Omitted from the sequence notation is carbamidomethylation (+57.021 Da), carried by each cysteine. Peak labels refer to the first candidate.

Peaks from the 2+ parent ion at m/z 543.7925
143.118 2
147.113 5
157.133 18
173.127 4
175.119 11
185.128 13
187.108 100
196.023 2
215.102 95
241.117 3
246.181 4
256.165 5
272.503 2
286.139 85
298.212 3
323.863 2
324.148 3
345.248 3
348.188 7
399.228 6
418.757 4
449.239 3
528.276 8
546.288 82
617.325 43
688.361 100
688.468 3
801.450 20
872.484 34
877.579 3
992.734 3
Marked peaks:
y1: 147.113
AI-CO internal: 157.133
AI internal: 185.128
a2: 187.108
b2: 215.102
AIA internal: 256.165
b3: 286.139
y4: 348.188
b4: 399.228
y5: 449.239
y6-H2O: 528.276
y6: 546.288
y7: 617.325
y8: 688.361
y9: 801.450
y10: 872.484
Peptide call: DVAIAAPTGSGK (prob. 0.99)
Calculated monoisotopic mass: 1085.5717 Da; Precursor error: -1.1 ppm; Intensity explained: 92%; Bond coverage: 8 of 11; Taxon: Caenorhabditis elegans; Order not shown by the fragments: D1-V2, G9-G11

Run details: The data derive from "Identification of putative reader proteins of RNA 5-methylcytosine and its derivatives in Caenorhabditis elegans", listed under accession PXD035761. The biological source of the sample is Caenorhabditis elegans. Digest: trypsin. Which instrument? Q Exactive. These are deconvoluted peaks, so an ion of higher charge, the precursor included, can appear at its 1+ m/z.